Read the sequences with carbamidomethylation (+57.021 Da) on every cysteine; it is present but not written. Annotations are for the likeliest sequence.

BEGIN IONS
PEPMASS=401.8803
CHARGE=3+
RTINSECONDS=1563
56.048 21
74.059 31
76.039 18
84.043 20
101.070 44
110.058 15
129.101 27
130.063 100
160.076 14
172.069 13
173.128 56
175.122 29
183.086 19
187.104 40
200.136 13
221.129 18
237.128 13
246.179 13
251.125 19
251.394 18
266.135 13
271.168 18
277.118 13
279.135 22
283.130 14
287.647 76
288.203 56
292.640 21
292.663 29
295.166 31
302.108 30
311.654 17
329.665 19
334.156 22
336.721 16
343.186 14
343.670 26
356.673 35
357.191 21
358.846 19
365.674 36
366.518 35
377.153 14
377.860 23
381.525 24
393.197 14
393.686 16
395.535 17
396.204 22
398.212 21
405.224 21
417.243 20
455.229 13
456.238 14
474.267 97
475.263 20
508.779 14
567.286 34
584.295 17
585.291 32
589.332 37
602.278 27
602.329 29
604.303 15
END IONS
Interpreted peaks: 74.059 imm(T) | 84.043 imm(E-H2O) | 101.070 imm(Q) | 175.122 y1 | 200.136 b2 | 251.125 b4++ | 288.203 y2 | 292.640 b5-H2O++ | 292.663 y5-H2O++ | 343.186 y6-H2O++ | 356.673 b6-H2O++ | 365.674 b6++ | 396.204 parent-NH3+++ | 417.243 y3 | 474.267 y4 | 585.291 y5-NH3 | 602.329 y5
ID: AKDWTQGELR (prob. 0.90)
Molecular formula: C52H82N16O17 | Monoisotopic mass: 1202.6044 Da | Precursor mass error: +12.2 ppm | Explained intensity: 33% | Bonds covered: 7 of 9 | From protein: NADH-cytochrome b5 reductase (L484_005844, W9QFK6) | Measured neutral mass: 1202.619 Da

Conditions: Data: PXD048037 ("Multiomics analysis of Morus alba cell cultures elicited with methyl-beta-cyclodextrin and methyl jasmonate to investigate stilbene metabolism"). Origin (species): Morus alba. The sample: material: suspension culture cells; extract: total protein, phenol extraction, tryptic digest; time: 24 h. The digesting enzyme was trypsin. Mass spectrometer: 6550 iFunnel Q-TOF LC/MS. Fragmentation method: CID.